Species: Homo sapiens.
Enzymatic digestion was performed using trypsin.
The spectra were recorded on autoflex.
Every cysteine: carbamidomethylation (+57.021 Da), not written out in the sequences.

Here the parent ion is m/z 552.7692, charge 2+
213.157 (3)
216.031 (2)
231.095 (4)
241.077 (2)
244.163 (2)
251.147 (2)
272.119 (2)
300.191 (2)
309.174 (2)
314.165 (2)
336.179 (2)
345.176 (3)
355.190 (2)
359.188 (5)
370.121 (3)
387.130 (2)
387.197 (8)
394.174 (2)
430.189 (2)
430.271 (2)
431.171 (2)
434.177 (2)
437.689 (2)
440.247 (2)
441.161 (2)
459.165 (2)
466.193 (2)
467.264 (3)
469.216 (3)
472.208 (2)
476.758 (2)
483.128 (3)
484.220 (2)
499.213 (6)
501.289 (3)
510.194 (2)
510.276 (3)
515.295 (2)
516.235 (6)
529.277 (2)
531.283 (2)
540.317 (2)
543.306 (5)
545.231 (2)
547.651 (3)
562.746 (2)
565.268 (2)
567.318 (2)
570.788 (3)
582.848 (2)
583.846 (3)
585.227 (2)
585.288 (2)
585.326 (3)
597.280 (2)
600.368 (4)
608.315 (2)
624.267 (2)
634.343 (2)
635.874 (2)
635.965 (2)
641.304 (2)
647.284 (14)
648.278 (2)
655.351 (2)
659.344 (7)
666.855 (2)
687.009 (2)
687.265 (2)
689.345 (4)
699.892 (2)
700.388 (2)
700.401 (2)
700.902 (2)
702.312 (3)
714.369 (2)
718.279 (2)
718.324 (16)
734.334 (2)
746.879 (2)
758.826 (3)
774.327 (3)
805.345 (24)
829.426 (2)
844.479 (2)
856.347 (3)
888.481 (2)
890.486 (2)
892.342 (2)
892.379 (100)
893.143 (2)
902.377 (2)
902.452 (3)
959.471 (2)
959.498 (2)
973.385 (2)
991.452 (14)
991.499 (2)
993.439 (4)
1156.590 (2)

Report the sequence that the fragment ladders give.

The neutral mass is 1103.524 Da for the 2+ precursor at m/z 552.7692.

Reading the y ions from the C-terminus, with water plus a proton (19.018) as the start:
y? 387.197: +368.179 = a gap, left open
y? 516.235: +129.038 = E
y? 647.284: +131.049 = M
y? 718.324: +71.040 = A
y? 805.345: +87.021 = S
y? 892.379: +87.034 = S
y? 991.452: +99.073 = V
The whole peptide (MH+) lies 113.08 above the last y ion, matching L/I

b fragments, read from the N-terminus, starting with one proton (1.007):
b2 213.157: +212.150 = a gap that fits L/I + V (order open)
b3 300.191: +87.034 = S

What the steps support is LVSSAME<gap 368.179>; they leave the rest open. Leu and Ile weigh the same, so both are written L.

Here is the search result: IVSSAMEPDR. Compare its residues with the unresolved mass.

PDR weighs 368.181, for the gap of 368.179.
Peptide mass: 1103.528 Da (calculated).

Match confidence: very strong
Annotated peaks:
- 892.38: y8
- 805.35: y7
- 718.32: y6
- 991.45: y9
- 647.28: y5
- 387.20: y3
- 516.24: y4
- 499.21: y4-NH3
- 345.18: VSSA internal
- 213.16: b2
- 437.69: y8-H2O 2+
- 300.19: b3
- 440.25: b5-H2O
- 394.17: y7-H2O 2+